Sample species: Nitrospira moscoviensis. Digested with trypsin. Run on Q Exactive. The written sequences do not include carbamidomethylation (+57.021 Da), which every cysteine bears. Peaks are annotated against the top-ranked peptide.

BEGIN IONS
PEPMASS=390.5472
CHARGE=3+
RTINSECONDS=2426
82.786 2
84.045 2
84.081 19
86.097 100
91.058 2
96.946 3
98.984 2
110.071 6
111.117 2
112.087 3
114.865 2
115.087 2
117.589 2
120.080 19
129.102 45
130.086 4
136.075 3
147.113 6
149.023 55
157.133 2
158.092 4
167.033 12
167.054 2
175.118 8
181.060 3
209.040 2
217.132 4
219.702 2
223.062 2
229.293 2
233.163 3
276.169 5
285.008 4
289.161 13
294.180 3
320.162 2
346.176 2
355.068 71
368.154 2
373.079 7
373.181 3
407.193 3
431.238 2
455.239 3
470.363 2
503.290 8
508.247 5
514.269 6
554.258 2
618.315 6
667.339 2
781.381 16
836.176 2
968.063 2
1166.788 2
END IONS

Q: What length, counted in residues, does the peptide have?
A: Number of residues: 10.

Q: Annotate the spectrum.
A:
175.118 y(1) +R
289.161 y(3) +GG
503.290 y(5) +IT
618.315 y(6) +D
781.381 y(7) +Y
455.239 y(8)++ +K
667.339 b(5)
158.092 y(1)-NH3
373.181 y(4)-NH3
233.163 a(2)
407.193 internal-KYD
554.258 internal-FKYD
84.081 Imm-K-NH3
86.097 Imm-L/I
112.087 Imm-R-NH3
120.080 Imm-F
136.075 Imm-Y

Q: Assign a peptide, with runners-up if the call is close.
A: IFKYDITGGR
Estimated confidence: almost certain